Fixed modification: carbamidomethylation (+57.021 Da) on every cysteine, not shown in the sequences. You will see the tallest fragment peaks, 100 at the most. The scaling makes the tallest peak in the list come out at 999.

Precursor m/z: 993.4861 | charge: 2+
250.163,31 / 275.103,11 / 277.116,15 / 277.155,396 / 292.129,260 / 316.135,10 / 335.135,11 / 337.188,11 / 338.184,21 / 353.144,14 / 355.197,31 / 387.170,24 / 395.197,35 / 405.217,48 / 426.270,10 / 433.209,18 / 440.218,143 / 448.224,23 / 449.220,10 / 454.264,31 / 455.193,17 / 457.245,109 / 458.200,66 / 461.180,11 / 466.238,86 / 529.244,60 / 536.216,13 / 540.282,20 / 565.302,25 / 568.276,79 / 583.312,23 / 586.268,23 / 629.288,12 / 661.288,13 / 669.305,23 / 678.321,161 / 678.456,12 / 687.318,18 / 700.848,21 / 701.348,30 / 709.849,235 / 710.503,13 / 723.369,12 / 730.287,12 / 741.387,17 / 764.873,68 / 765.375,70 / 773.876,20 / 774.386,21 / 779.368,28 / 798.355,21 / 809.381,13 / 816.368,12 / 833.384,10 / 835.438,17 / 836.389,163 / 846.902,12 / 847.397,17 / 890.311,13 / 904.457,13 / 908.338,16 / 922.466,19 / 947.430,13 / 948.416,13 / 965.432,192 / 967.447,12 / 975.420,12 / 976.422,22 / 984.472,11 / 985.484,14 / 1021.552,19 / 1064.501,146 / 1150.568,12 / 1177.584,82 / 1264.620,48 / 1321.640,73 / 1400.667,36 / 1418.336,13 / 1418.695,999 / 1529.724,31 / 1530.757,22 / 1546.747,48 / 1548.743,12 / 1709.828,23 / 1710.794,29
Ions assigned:
338.184 y2
466.238 y3
678.321 y5
779.368 y6
836.389 y7
965.432 y8
1064.501 y9
1177.584 y10
1264.620 y11
1321.640 y12
1418.695 y13
709.849 y13 2+
1546.747 y14
773.876 y14 2+
277.155 b2
440.218 b3
568.276 b4
809.381 b7
922.466 b8
1150.568 b10
661.288 y5-NH3
947.430 y8-H2O
1400.667 y13-H2O
700.848 y13-H2O 2+
1529.724 y14-NH3
764.873 y14-H2O 2+
846.902 y15-NH3 2+
904.457 b8-H2O
540.282 a4
984.472 prec-H2O 2+
292.129 YQ internal
355.197 PGSL internal
454.264 PGSLV internal
583.312 PGSLVE internal
701.348 y13-H2O 2+ iso1
765.375 y14-H2O 2+ iso1
847.397 y15-NH3 2+ iso1
Peptide matches:
#1 YLYQPGSLVEGTPDQYR [0.99]
Mods: none | Theoretical neutral mass: 1984.9531 Da | Error: +2.3 ppm | Bond coverage: 13 of 16 | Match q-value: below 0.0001 | Protein: DUF262 domain-containing protein (MXAN_0599, Q1DEQ6) | Taxon: Myxococcus xanthus | Residues the ladder does not order: Y1-L2, P13-D14, Y16-R17

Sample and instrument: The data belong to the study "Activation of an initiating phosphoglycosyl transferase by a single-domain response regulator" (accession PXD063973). The sample comes from Myxococcus xanthus DK 1622. Conditions of this sample: strain: DK1622 background; material: cells. Peptides were produced with trypsin as the protease. Peptides were fragmented with HCD and the spectra were recorded on Orbitrap Exploris 480.